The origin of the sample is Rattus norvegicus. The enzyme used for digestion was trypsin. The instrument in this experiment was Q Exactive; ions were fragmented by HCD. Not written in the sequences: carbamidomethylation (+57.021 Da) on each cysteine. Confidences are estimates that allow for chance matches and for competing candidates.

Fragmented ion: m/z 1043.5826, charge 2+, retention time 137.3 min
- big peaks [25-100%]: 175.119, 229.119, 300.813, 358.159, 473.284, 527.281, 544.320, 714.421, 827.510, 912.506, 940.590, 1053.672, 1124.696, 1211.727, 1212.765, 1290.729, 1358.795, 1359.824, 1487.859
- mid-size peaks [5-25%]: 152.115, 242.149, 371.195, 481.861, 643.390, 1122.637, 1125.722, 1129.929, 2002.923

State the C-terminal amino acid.
That is arginine (R).

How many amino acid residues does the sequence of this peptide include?
Number of residues: 19.

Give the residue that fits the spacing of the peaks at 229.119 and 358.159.
Taking the difference yields 129.040, in agreement with glutamate (E), residue mass 129.043.

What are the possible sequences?
LDELQEFSAIILAVAGLQR
Confidence: 0.90

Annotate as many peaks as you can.
- 175.119: y1
- 229.119: b2
- 242.149: int LQ
- 358.159: b3
- 473.284: y4
- 544.320: y5
- 643.390: y6
- 714.421: y7
- 827.510: y8
- 940.590: y9
- 1053.672: y10
- 1124.696: y11
- 1211.727: y12
- 1358.795: y13
- 1487.859: y14

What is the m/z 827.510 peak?
m/z 827.510 is y8: the last 8 residues (LAVAGLQR), charge 1+.

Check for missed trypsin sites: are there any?
No site was missed.

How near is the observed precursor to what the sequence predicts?
Referenced to the computed m/z of 1043.5808, the error is +1.7 ppm.

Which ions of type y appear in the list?
y1, y4, y5, y6, y7, y8, y9, y10, y11, y12, y13 and y14.